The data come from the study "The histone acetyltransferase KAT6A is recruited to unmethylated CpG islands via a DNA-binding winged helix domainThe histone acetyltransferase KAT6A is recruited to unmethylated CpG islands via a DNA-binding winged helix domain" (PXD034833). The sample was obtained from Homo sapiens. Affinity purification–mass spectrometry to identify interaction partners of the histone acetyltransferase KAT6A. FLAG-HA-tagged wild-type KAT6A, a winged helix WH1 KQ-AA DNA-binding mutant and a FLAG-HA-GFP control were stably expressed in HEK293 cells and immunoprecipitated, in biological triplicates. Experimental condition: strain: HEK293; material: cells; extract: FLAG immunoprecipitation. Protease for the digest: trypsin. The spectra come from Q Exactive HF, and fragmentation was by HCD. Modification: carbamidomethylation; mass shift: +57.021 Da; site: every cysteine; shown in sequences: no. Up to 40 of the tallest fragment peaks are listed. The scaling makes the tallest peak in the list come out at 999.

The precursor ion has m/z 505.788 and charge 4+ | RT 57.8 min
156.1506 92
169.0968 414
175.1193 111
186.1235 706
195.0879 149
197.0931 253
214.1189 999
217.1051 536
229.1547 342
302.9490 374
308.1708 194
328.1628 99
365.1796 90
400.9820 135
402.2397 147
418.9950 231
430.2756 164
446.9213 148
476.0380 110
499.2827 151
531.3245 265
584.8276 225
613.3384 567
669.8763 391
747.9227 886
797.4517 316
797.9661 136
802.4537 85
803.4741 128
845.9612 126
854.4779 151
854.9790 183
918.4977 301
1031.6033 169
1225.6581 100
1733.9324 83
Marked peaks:
y1: 175.1193
a2: 186.1235
int GH: 195.0879
b2-NH3: 197.0931
b2: 214.1189
int LGH: 308.1708
int NVN: 328.1628
y8^2+: 402.2397
y4: 430.2756
y13^3+: 446.9213
y5: 531.3245
y11^2+: 584.8276
y12^2+: 613.3384
y13^2+: 669.8763
y15^2+: 747.9227
y16^2+: 797.4517
y8: 803.4741
y17-NH3^2+: 845.9612
y17^2+: 854.4779
y17^2+ isotope: 854.9790
y9: 918.4977
y12: 1225.6581
Call: VNVNVGVLGHIDSGKTALAR
Confidence: 99%
Molecular formula: C87H150N28O27 | Monoisotopic mass: 2019.1225 Da | Intensity explained: 69% | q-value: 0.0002 | Order not fixed by the main ion series: V1-N2, G6-V7, H10-I11, S13-K15, A17-A19